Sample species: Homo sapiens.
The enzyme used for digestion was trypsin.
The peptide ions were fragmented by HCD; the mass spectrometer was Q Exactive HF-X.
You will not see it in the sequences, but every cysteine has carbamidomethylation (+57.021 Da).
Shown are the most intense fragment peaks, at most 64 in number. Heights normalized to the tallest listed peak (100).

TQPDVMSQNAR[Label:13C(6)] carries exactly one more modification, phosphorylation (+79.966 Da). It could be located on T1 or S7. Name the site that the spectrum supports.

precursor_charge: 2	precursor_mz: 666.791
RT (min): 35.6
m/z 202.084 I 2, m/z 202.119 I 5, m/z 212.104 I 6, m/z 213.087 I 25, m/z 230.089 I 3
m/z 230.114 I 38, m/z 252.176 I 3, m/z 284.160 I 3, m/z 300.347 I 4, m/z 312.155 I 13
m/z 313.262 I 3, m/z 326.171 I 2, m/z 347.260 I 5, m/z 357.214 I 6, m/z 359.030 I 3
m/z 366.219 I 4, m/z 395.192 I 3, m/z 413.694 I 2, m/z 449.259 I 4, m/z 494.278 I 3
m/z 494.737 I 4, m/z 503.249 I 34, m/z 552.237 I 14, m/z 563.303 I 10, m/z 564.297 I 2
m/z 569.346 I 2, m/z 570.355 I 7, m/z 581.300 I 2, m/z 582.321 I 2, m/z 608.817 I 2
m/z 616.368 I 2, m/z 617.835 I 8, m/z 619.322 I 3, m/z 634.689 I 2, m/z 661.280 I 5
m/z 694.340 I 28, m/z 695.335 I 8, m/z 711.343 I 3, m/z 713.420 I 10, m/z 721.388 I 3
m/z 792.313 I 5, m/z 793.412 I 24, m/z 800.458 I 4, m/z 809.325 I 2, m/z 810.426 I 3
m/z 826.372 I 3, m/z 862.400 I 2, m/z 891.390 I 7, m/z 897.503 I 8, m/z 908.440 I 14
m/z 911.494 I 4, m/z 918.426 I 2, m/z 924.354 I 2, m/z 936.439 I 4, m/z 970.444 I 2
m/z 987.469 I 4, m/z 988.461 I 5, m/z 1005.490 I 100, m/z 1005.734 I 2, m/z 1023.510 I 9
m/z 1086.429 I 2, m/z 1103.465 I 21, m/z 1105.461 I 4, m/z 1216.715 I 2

The assignment to S7 agrees with b(2) at 230.114, y(9)(2+) at 552.237 and y(9) at 1103.465, while the assignment to T1 does not. Modified at S7: TQPDVMS[Phospho]QNAR[Label:13C(6)].

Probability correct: 99%
Peak labels: 252.176: y(2), 366.219: y(3), 494.278: y(4), 661.280: y(5), 792.313: y(6), 891.390: y(7), 1103.465: y(9), 552.237: y(9)(2+), 230.114: b(2), 563.303: y(5)-H3PO4, 694.340: y(6)-H3PO4, 793.412: y(7)-H3PO4, 908.440: y(8)-H3PO4, 1005.490: y(9)-H3PO4, 1086.429: y(9)-NH3, 503.249: y(9)-H3PO4(2+), 212.104: b(2)-H2O, 213.087: b(2)-NH3, 202.119: a(2), 312.155: PDV internal